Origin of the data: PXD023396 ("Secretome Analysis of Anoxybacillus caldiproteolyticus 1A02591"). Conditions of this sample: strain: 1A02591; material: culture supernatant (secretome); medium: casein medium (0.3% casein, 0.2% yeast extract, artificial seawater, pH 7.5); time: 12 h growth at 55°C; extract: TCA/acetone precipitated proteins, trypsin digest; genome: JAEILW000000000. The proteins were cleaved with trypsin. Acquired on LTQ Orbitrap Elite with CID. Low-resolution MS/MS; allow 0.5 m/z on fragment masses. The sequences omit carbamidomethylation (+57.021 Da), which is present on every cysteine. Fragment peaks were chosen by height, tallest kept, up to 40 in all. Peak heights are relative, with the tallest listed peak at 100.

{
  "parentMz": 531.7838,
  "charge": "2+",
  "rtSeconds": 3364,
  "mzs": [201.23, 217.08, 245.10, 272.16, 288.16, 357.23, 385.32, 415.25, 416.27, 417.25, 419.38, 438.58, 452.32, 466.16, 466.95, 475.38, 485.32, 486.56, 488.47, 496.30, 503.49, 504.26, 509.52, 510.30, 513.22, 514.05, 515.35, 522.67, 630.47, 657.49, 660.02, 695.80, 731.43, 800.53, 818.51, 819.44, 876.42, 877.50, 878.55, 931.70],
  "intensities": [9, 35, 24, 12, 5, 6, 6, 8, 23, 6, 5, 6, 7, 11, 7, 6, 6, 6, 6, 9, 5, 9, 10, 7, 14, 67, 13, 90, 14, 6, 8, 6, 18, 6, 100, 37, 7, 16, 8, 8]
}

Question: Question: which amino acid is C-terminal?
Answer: Arginine, symbol R.

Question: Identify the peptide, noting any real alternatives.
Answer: MISTVDQLR - 99%

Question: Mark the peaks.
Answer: 288.16 [y(2)] | 416.27 [y(3)] | 630.47 [y(5)] | 731.43 [y(6)] | 818.51 [y(7)] | 931.70 [y(8)] | 466.16 [y(8) 2+] | 245.10 [b(2)] | 513.22 [y(4)-H2O] | 800.53 [y(7)-H2O] | 415.25 [b(4)-H2O] | 217.08 [a(2)] | 504.26 [a(5)] | 522.67 [prec-H2O 2+] | 417.25 [y(3) isotope] | 819.44 [y(7) isotope]

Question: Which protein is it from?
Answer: N-acetylmuramoyl-L-alanine amidase (HNR31_000367, A0A7V9Z456), residues 97 to 105.

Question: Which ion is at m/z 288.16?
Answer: mz=288.16; ion=y(2); description=the last 2 residues (LR), charge 1+

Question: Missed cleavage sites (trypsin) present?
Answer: No.

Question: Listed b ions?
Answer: b2.